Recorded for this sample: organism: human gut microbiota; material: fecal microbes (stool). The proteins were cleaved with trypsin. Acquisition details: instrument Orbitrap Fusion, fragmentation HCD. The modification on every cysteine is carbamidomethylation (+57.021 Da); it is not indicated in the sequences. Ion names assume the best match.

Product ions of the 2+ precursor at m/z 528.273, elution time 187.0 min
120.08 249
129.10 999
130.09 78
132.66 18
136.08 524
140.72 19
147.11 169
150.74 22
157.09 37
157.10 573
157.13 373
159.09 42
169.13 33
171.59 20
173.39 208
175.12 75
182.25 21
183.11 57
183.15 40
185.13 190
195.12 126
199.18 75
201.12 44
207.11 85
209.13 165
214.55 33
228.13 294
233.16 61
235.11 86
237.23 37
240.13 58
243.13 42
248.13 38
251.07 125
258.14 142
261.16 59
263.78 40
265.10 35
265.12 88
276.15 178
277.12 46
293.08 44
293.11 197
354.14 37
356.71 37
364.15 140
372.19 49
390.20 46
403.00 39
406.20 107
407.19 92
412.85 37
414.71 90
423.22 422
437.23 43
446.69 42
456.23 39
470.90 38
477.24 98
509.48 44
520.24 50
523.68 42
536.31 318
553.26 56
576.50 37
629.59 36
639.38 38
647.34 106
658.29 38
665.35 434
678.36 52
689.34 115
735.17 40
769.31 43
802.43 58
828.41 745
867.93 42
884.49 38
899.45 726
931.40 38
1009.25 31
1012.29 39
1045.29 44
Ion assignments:
* 120.08 = imm. F
* 129.10 = a1
* 130.09 = y1-NH3
* 136.08 = imm. Y
* 147.11 = y1
* 157.10 = b1
* 207.11 = int. AY-CO
* 228.13 = b2
* 233.16 = int. LF-CO
* 235.11 = int. AY
* 243.13 = int. EL
* 258.14 = y2-H2O
* 261.16 = int. LF
* 265.12 = int. YE-CO
* 276.15 = y2
* 277.12 = int. FE
* 293.11 = int. YE
* 364.15 = int. AYE
* 406.20 = y3-NH3
* 414.71 = y6++
* 423.22 = y3
* 477.24 = int. AYEL
* 520.24 = b4
* 536.31 = y4
* 553.26 = int. YELF
* 647.34 = y5-H2O
* 665.35 = y5
* 828.41 = y6
* 899.45 = y7
Top candidate: (+43.01)-LAYELFEK 90%
Modified residues: carbamylation on the N-terminus; Elemental formula: C50H74N10O15; Matched intensity: 69%; Backbone bonds with an ion: 7 of 7; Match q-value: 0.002; Neutral mass: 1054.531 Da